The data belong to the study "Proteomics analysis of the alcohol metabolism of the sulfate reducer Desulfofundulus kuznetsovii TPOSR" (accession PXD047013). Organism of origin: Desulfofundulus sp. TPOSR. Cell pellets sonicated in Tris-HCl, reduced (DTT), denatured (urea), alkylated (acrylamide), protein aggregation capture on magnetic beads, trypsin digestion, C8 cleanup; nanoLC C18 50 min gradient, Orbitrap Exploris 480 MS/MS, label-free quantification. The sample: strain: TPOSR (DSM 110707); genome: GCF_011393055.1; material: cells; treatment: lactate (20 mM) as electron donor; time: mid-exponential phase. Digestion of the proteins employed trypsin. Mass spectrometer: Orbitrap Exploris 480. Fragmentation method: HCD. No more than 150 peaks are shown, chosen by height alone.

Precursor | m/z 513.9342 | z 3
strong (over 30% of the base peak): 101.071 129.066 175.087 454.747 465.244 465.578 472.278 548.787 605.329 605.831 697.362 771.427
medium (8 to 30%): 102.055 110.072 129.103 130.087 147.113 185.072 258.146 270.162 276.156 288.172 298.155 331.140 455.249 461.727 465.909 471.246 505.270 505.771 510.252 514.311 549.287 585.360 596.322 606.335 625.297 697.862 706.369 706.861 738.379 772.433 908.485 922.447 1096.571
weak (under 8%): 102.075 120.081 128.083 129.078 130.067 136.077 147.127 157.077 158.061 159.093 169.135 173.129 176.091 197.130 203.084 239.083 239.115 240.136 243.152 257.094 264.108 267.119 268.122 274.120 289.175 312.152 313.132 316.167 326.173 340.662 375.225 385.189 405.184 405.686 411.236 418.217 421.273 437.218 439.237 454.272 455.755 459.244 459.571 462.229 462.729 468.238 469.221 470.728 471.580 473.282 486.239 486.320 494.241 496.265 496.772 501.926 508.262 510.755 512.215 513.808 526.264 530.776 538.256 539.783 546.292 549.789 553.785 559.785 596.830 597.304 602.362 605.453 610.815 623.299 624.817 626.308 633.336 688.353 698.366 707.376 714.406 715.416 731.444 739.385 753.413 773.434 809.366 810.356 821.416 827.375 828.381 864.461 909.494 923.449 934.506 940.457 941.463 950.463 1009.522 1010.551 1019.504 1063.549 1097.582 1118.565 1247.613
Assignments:
mz,ion
101.071,a2
102.055,imm(E)
102.075,a2 isotope
110.072,imm(H)
129.066,b2
129.103,y1-H2O
130.067,y2-NH3++
130.087,y1-NH3
147.113,y1
159.093,imm(W)
169.135,internal PV-CO
197.130,internal PV
239.115,internal TH
258.146,y2-H2O
274.120,internal AW(+15.99)
276.156,y2
288.172,internal W(+15.99)L-CO
289.175,internal W(+15.99)L-CO isotope
313.132,b3-H2O
316.167,internal W(+15.99)L
326.173,internal PVE
331.140,b3
375.225,y3
385.189,b7++
437.218,internal HGEL
454.272,y4-H2O
454.747,y8++
455.249,y8++ isotope
471.246,y12+++
471.580,y12+++ isotope
472.278,y4
473.282,y4 isotope
496.265,y9-H2O++
505.270,y9++
505.771,y9++ isotope
508.262,precursor-NH3+++
539.783,y10-H2O++
548.787,y10++
549.287,y10++ isotope
549.789,y10++ 2nd isotope
585.360,y5
596.322,y11-H2O++
605.329,y11++
605.831,y11++ isotope
606.335,y11++ 2nd isotope
697.362,y12-H2O++
697.862,y12-H2O++ isotope
698.366,y12-H2O++ 2nd isotope
706.369,y12++
714.406,y6
753.413,y7-H2O
771.427,y7
772.433,y7 isotope
773.434,y7 2nd isotope
908.485,y8
909.494,y8 isotope
1096.571,y10
1097.582,y10 isotope
What it could be:
1. GAW(+15.99)LSTHGELPVEK (highly likely)
PTMs: oxidation on W3 | Elemental formula: C69H106N18O22 | Theoretical neutral mass: 1538.7729 Da | Precursor error: +5.1 ppm | Explained intensity: 60% | Source protein: sulfate adenylyltransferase (SAMN02745219_03055, A0A1M6L4S9) | Location: 208-221 | Neutral mass: 1538.781 Da | Order not fixed by the main ion series: G1-A2